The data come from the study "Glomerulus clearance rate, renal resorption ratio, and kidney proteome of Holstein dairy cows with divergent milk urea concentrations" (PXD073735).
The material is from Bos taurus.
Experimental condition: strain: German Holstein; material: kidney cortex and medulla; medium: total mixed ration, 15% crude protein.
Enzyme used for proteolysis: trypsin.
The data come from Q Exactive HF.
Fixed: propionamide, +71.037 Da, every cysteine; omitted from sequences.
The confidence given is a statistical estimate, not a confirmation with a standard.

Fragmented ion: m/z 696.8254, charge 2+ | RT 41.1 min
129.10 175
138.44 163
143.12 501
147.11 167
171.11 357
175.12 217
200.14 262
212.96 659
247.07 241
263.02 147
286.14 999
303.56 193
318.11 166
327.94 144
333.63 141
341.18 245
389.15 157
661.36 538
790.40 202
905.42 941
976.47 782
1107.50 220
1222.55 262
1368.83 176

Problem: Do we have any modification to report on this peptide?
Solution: Yes - deamidation on N6.

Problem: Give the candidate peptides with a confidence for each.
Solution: AVDMAN(deam)EASLSGAR (0.99)

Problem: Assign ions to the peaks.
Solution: {"a2": 143.12, "b2": 171.11, "y1": 175.12, "DM internal": 247.07, "b3": 286.14, "DMA internal": 318.11, "y7": 661.36, "y8": 790.40, "y9": 905.42, "y10": 976.47, "y11": 1107.50, "y12": 1222.55}

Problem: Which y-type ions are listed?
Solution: y1, y7, y8, y9, y10, y11 and y12.

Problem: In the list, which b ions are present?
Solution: b2 and b3.